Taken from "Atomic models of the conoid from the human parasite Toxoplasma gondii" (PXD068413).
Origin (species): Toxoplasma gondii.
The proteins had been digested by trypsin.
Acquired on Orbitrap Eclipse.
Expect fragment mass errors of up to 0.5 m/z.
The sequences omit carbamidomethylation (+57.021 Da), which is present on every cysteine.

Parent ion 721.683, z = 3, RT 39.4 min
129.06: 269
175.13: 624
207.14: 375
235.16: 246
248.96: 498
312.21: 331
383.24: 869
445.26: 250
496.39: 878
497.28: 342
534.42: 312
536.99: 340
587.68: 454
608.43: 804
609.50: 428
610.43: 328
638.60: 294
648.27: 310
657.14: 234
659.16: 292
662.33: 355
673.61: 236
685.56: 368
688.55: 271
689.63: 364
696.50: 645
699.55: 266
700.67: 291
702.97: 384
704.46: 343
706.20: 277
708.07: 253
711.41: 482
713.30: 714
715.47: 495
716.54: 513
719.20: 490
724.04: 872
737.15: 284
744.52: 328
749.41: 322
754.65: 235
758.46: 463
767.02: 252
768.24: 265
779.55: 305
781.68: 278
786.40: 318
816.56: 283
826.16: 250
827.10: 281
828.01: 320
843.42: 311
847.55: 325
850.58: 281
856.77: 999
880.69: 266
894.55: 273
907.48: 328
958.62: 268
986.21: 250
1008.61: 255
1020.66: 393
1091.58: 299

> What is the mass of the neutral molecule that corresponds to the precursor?
Take the m/z, subtract 1.00728, multiply what remains by 3, and you get 2162.027 Da.

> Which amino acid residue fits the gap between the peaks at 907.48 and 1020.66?
Difference 113.18, in line with leucine or isoleucine (L/I) (residue mass 113.08).

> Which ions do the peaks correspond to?
| m/z | ion |
|---|---|
| 496.39 | y4 |
| 383.24 | y3 |
| 696.50 | y6 |
| 175.13 | y1 |
| 248.96 | y4^2 or b2 |
| 758.46 | y14^2 |
| 1020.66 | b9 |
| 497.28 | y4 isotope |
| 536.99 | y9^2 |
| 312.21 | y2 |
| 907.48 | b8 |
| 749.41 | b6 |
| 843.42 | y7 |
| 648.27 | b5 |
| 1091.58 | b10 |
| 850.58 | b7 |
| 827.10 | y15^2 |
| 958.62 | y8 |
| 708.07 | y13^2 |
| 986.21 | b18-H2O^2 |

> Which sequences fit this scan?
#1 TM[+15.9949]VYHTTGLANDM[+15.9949]SLIAHR (0.99)

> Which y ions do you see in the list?
y1, y2, y3, y4, y6, y7, y8, y9, y13, y14 and y15.

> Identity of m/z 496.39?
What appears at m/z 496.39 is y4, namely the last 4 residues (IAHR), charge 1+.